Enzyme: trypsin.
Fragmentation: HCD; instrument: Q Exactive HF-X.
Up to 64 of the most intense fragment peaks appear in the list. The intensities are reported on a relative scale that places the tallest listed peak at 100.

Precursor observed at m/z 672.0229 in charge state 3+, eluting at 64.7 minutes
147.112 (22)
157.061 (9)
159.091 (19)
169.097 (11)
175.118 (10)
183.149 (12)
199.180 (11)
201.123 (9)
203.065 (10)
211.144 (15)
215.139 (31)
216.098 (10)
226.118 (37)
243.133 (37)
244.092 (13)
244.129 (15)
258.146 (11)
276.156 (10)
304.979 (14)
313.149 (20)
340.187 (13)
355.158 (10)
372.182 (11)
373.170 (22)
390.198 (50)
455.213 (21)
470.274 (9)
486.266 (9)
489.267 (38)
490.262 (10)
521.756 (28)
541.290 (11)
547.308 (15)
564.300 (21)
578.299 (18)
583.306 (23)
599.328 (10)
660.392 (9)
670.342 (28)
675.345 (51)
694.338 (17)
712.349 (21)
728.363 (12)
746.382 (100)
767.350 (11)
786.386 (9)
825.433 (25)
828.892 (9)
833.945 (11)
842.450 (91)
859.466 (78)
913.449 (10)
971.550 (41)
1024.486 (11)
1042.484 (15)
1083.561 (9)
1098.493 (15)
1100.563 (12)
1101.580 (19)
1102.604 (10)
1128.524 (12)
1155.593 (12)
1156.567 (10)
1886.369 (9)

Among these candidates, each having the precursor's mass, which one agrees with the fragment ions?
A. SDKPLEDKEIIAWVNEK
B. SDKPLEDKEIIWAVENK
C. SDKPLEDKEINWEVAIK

(A)
Matching the b and y ions to the spectrum gives 16 for A, 14 for B and 12 for C.

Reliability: 0.99
Interpreted peaks:
147.112 y1
159.091 immonium W
183.149 int. PL-CO
203.065 b2
211.144 int. PL
215.139 int. LE-CO
216.098 int. NE-CO
243.133 int. LE
244.092 int. NE
244.129 int. DK
258.146 y2-H2O
276.156 y2
313.149 b3-H2O
340.187 int. PLE
372.182 y3-H2O
373.170 y3-NH3
390.198 y3
455.213 int. PLED
470.274 int. IAWV
489.267 y4
521.756 b9²⁺
541.290 b5
578.299 b10²⁺
583.306 int. PLEDK
670.342 b6
675.345 y5
712.349 int. PLEDKE
728.363 y6-H2O
746.382 y6
767.350 b7-H2O
833.945 y14-NH3²⁺
842.450 y14²⁺
859.466 y7
913.449 b8
1024.486 b9-H2O
1101.580 y9
1155.593 b10